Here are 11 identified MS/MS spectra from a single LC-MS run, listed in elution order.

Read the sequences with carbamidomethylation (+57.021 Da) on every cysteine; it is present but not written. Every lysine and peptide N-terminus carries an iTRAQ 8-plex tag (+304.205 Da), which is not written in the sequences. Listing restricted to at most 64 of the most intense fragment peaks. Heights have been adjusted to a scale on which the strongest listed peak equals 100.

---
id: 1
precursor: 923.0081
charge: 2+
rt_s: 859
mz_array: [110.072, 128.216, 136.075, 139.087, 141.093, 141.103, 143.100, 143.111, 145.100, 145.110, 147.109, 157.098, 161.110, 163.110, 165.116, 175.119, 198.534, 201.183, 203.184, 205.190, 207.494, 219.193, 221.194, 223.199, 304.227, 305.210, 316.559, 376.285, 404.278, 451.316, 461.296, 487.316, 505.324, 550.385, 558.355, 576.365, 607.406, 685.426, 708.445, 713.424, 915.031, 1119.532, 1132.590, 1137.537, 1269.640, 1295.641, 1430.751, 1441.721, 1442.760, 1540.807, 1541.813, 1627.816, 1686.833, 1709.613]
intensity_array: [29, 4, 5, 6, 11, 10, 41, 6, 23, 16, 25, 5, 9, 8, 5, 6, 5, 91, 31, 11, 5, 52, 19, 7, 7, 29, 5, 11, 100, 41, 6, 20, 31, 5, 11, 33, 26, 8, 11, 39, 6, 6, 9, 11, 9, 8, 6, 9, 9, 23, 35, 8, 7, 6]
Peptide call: VTAHCTYTGVK (confidence 99%)
What each peak is: [(110.072, "immonium H"), (136.075, "immonium Y"), (305.210, "intact tag"), (376.285, "a1"), (404.278, "b1"), (451.316, "y1"), (487.316, "b2-H2O"), (505.324, "b2"), (550.385, "y2"), (558.355, "b3-H2O"), (576.365, "b3"), (607.406, "y3"), (685.426, "a4"), (708.445, "y4"), (713.424, "b4"), (1119.532, "b7-H2O"), (1132.590, "y7"), (1137.537, "b7"), (1269.640, "y8"), (1295.641, "b9"), (1441.721, "y10")]

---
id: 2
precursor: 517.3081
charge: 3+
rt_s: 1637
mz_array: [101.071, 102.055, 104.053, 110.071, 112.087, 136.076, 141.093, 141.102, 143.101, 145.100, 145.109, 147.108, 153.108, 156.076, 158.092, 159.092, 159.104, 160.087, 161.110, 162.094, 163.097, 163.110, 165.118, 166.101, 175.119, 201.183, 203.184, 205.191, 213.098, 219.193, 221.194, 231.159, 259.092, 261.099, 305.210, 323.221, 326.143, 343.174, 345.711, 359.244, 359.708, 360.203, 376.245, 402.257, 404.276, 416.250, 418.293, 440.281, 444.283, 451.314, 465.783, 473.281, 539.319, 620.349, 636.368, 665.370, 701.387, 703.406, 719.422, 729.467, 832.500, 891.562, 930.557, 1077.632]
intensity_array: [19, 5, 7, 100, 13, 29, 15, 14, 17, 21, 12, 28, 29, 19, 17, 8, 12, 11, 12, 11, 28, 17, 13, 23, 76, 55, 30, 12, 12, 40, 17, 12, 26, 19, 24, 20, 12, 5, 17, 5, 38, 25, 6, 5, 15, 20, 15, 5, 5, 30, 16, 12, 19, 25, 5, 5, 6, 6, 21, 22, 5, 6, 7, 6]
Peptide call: RQEIVFIGQR (confidence 99%)
What each peak is: [(101.071, "immonium Q"), (102.055, "immonium E"), (112.087, "immonium R-NH3"), (158.092, "y1-NH3"), (175.119, "y1"), (231.159, "b1 2+"), (305.210, "intact tag"), (343.174, "y3-NH3"), (359.708, "b3 2+"), (360.203, "y3"), (416.250, "b4 2+"), (465.783, "b5 2+"), (473.281, "y4"), (539.319, "b6 2+"), (620.349, "y5"), (701.387, "b3-NH3"), (719.422, "y6"), (832.500, "y7"), (930.557, "b5"), (1077.632, "b6")]

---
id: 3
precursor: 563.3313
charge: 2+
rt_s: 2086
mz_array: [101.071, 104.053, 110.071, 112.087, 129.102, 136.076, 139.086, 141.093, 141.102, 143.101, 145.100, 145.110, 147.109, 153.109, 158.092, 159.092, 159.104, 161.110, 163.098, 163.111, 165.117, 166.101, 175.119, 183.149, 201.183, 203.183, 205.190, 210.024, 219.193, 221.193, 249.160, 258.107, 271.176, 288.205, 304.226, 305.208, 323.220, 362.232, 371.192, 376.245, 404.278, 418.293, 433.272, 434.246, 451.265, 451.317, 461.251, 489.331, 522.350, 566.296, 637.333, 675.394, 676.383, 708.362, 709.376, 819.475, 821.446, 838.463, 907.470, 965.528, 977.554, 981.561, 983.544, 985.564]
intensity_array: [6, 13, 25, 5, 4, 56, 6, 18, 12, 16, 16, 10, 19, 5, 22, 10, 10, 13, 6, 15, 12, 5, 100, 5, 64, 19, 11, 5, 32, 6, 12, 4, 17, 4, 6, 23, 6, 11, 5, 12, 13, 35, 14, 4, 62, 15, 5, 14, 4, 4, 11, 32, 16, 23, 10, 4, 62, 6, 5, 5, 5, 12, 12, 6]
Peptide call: LAADYLR (confidence 98%)
What each peak is: [(112.087, "immonium R-NH3"), (136.076, "immonium Y"), (158.092, "y1-NH3"), (175.119, "y1"), (258.107, "int AAD"), (271.176, "y2-NH3"), (288.205, "y2"), (418.293, "b1"), (434.246, "y3-NH3"), (451.265, "y3"), (489.331, "b2"), (566.296, "y4"), (637.333, "y5"), (675.394, "b4"), (708.362, "y6"), (838.463, "b5")]

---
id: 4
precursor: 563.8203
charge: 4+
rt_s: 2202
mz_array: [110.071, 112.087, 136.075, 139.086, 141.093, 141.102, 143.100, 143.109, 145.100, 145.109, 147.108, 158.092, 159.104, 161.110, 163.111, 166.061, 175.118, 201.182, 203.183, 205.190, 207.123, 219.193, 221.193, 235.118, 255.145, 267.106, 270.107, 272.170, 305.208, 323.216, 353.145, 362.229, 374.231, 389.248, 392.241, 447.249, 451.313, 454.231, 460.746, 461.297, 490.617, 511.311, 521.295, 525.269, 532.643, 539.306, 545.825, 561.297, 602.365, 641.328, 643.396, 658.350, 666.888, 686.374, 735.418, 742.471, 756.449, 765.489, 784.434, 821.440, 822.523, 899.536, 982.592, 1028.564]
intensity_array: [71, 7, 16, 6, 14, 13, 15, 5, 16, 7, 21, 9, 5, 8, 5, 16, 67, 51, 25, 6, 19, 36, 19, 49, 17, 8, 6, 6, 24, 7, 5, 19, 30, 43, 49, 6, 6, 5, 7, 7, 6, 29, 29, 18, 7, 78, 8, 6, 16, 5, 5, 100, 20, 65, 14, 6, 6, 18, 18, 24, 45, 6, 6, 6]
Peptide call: SFFPHELKPGDTIR (confidence 99%)
What each peak is: [(110.071, "immonium H"), (112.087, "immonium R-NH3"), (158.092, "y1-NH3"), (175.118, "y1"), (207.123, "int PH-CO"), (235.118, "int PH"), (267.106, "int HE"), (270.107, "int PGD"), (305.208, "intact tag"), (389.248, "y3"), (392.241, "b1"), (460.746, "b5 2+"), (490.617, "y10 3+"), (511.311, "a2"), (521.295, "b2-H2O"), (525.269, "b6 2+"), (539.306, "b2"), (545.825, "y7 2+"), (561.297, "y5"), (602.365, "y8 2+"), (641.328, "y6-NH3"), (658.350, "y6"), (666.888, "y9 2+"), (686.374, "b3"), (735.418, "y10 2+")]

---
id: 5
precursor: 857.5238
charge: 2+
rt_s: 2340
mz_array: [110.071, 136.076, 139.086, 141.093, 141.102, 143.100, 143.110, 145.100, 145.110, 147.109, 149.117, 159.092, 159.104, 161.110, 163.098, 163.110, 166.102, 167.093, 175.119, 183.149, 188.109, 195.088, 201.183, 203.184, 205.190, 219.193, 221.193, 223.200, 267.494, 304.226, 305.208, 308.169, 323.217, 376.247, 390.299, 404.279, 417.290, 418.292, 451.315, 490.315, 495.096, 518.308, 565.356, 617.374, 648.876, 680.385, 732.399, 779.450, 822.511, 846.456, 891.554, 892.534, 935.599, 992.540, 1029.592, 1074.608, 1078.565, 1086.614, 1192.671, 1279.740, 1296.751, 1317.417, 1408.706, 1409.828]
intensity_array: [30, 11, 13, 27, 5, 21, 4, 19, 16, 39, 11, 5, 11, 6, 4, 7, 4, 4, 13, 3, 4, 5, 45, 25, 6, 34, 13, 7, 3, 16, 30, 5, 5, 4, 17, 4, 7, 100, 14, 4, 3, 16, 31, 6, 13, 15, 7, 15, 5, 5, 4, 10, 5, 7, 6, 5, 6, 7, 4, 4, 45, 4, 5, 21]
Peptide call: LPLGHLVDNK (confidence 99%)
What each peak is: [(110.071, "immonium H"), (305.208, "intact tag"), (308.169, "int LGH"), (390.299, "a1"), (418.292, "b1"), (451.315, "y1"), (518.308, "int PLGHL"), (565.356, "y2"), (617.374, "int PLGHLV"), (648.876, "y9 2+"), (680.385, "y3"), (779.450, "y4"), (822.511, "b5"), (892.534, "y5"), (935.599, "b6"), (1029.592, "y6"), (1086.614, "y7"), (1296.751, "y9")]

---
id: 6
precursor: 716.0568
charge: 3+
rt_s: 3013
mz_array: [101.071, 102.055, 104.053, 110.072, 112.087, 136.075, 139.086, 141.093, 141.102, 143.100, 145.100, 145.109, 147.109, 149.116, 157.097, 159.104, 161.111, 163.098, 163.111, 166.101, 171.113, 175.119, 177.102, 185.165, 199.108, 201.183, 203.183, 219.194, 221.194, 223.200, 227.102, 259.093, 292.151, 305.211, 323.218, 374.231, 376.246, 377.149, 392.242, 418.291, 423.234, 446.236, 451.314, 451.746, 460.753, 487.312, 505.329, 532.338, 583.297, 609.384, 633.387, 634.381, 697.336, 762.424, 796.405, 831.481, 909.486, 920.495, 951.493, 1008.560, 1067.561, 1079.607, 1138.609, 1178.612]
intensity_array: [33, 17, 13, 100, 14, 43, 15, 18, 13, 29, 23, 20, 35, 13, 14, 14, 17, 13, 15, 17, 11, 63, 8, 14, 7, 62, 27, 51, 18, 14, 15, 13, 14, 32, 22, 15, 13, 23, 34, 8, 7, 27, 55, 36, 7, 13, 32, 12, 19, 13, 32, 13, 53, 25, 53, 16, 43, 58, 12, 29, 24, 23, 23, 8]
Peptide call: SLQETGFAVLVNHGVDR (confidence 99%)
What each peak is: [(101.071, "immonium Q"), (102.055, "immonium E"), (110.072, "immonium H"), (112.087, "immonium R-NH3"), (157.097, "int GV"), (171.113, "int AV"), (175.119, "y1"), (292.151, "y5 2+"), (305.211, "intact tag"), (392.242, "b1"), (446.236, "y4"), (487.312, "b2-H2O"), (505.329, "b2"), (583.297, "y5"), (633.387, "b3"), (697.336, "y6"), (762.424, "b4"), (796.405, "y7"), (909.486, "y8"), (920.495, "b6"), (1008.560, "y9"), (1067.561, "b7"), (1079.607, "y10"), (1138.609, "b8")]

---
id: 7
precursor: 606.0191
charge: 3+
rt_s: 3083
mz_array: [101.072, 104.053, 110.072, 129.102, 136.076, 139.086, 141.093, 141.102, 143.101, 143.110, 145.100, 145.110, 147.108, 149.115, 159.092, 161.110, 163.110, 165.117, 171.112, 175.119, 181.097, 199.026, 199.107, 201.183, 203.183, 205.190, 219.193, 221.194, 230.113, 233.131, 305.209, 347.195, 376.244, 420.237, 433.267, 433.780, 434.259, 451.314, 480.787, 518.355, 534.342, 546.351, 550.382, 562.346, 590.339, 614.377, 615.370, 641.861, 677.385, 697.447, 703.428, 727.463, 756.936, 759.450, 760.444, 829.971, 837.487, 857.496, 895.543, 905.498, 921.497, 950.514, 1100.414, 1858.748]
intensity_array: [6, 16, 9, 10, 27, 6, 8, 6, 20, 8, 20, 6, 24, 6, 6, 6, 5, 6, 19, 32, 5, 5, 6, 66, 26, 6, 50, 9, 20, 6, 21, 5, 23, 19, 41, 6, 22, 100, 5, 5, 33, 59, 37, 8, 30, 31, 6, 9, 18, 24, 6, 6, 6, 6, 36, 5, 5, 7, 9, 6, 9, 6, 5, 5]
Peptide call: AGIM[Oxidation]LDPTFVK (confidence 99%)
What each peak is: [(104.053, "immonium M"), (305.209, "intact tag"), (376.244, "b1"), (433.267, "b2"), (451.314, "y1"), (518.355, "a3"), (546.351, "b3"), (550.382, "y2"), (697.447, "y3"), (857.496, "b6-CH4SO"), (895.543, "y5"), (921.497, "b6")]

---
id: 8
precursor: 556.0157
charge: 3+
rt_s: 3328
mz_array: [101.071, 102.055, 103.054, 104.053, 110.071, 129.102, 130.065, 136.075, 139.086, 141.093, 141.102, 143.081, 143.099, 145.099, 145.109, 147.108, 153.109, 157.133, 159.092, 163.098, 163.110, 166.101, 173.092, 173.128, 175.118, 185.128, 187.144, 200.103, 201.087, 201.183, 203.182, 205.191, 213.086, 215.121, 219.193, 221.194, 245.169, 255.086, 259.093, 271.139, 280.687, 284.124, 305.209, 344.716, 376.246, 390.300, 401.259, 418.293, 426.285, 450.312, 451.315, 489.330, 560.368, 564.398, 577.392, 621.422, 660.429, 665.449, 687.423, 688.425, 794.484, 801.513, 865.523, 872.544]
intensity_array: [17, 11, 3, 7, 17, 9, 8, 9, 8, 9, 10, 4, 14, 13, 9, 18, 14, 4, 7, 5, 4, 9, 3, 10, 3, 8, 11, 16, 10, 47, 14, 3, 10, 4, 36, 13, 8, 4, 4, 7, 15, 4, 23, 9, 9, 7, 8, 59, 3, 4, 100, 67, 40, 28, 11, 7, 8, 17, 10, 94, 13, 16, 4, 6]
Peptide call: IAAQLAETLK (confidence 99%)
What each peak is: [(101.071, "immonium Q"), (102.055, "immonium E"), (143.081, "int AA"), (157.133, "int LA-CO"), (173.092, "int AE-CO"), (185.128, "int LA"), (200.103, "int AQ"), (201.087, "int AE"), (271.139, "int AAQ"), (305.209, "intact tag"), (390.300, "a1"), (418.293, "b1"), (451.315, "y1"), (489.330, "b2"), (560.368, "b3"), (564.398, "y2"), (660.429, "a4"), (665.449, "y3"), (688.425, "b4"), (794.484, "y4"), (801.513, "b5"), (865.523, "y5"), (872.544, "b6")]

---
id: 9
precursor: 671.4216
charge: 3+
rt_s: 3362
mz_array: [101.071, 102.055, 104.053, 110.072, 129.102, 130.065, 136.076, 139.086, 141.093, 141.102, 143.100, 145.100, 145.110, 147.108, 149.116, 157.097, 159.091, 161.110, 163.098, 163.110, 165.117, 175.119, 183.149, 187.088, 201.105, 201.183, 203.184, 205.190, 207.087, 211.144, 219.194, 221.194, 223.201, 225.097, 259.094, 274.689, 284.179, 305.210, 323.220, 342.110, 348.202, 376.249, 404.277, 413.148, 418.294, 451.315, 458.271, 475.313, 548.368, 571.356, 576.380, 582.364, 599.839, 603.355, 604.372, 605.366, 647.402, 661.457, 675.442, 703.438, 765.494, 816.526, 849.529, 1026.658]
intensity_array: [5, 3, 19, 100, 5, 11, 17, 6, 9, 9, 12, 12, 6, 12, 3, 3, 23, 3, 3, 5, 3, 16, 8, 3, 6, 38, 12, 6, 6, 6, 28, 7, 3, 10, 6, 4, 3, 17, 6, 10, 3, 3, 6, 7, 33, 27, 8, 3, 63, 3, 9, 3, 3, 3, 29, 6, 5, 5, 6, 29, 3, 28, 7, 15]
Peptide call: LWVLPLHSTLPK (confidence 99%)
What each peak is: [(110.072, "immonium H"), (159.091, "immonium W"), (183.149, "int LP-CO"), (207.087, "int HS-H2O"), (211.144, "int LP"), (225.097, "int HS"), (274.689, "y2 2+"), (305.210, "intact tag"), (348.202, "int PLH"), (418.294, "b1"), (451.315, "y1"), (548.368, "y2"), (576.380, "a2"), (582.364, "b7 2+"), (604.372, "b2"), (661.457, "y3"), (675.442, "a3"), (703.438, "b3"), (816.526, "b4"), (849.529, "y5"), (1026.658, "b6")]

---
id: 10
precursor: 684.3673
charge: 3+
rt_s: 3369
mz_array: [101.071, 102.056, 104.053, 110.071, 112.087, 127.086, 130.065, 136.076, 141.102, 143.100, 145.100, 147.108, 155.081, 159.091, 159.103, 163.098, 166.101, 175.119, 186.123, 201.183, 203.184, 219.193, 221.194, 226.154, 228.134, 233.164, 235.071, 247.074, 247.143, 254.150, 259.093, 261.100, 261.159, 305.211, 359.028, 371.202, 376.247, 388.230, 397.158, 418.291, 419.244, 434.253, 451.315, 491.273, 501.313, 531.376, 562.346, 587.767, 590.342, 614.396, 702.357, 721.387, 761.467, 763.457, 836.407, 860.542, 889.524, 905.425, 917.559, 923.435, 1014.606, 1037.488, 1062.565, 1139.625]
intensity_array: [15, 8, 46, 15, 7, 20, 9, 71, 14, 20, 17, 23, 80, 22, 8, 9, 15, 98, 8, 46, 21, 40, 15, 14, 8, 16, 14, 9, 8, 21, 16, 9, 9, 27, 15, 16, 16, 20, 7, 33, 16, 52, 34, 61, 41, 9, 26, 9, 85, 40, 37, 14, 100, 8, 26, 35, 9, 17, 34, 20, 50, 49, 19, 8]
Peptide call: EGVMDSNPGVFLINVR (confidence 99%)
What each peak is: [(102.056, "immonium E"), (104.053, "immonium M"), (112.087, "immonium R-NH3"), (127.086, "int PG-CO"), (155.081, "int PG"), (175.119, "y1"), (228.134, "int IN"), (233.164, "int FL-CO"), (247.074, "int MD"), (247.143, "int VF"), (254.150, "int PGV"), (261.159, "int FL"), (305.211, "intact tag"), (371.202, "y3-NH3"), (388.230, "y3"), (434.253, "b1"), (491.273, "b2"), (501.313, "y4"), (562.346, "a3"), (590.342, "b3"), (614.396, "y5"), (721.387, "b4"), (761.467, "y6"), (836.407, "b5"), (860.542, "y7"), (905.425, "b6-H2O"), (917.559, "y8"), (923.435, "b6"), (1014.606, "y9"), (1037.488, "b7")]

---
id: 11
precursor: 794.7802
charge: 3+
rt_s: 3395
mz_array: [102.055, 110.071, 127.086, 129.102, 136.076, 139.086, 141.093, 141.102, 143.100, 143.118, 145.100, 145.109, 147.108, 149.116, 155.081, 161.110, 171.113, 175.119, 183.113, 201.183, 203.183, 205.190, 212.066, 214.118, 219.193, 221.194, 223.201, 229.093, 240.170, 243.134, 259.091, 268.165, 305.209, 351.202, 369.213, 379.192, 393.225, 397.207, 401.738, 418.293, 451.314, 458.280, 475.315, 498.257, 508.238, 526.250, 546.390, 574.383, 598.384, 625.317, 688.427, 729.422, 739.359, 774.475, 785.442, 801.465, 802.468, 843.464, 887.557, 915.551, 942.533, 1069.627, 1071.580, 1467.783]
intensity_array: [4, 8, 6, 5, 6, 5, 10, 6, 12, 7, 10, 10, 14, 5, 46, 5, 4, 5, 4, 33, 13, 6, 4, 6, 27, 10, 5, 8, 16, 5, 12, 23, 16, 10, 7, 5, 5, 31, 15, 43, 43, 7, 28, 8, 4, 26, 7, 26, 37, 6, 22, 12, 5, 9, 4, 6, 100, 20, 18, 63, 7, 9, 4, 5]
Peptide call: LGVNNIPGIEEVNMFK (confidence 99%)
What each peak is: [(102.055, "immonium E"), (127.086, "int PG-CO"), (143.118, "int GI-CO"), (155.081, "int PG"), (171.113, "int GI"), (214.118, "int VN"), (229.093, "int NN"), (243.134, "int IE"), (259.091, "int EE"), (268.165, "int IPG"), (305.209, "intact tag"), (397.207, "int PGIE"), (418.293, "b1"), (451.314, "y1"), (475.315, "b2"), (526.250, "int PGIEE"), (546.390, "a3"), (574.383, "b3"), (598.384, "y2"), (625.317, "int PGIEEV"), (688.427, "b4"), (729.422, "y3"), (774.475, "a5"), (785.442, "b5-NH3"), (802.468, "b5"), (843.464, "y4"), (887.557, "a6"), (915.551, "b6"), (942.533, "y5"), (1069.627, "b8"), (1071.580, "y6"), (1467.783, "y10")]

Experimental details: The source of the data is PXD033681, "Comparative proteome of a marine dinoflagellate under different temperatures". Sample origin: Prorocentrum donghaiense. The study asks how temperature changes the proteome of the marine dinoflagellate Prorocentrum donghaiense. Cultures were acclimated semi-continuously at 19, 22, 25 and 28 °C, and two biological replicates per temperature were combined in one iTRAQ 8-plex set that was fractionated before LC-MS/MS. Sample details: material: cells; medium: K medium in filtered seawater (30 psu); itraq mix: 19, 22, 25 and 28 °C, two biological replicates each. The proteins had been digested by trypsin. Setup: Q Exactive, HCD.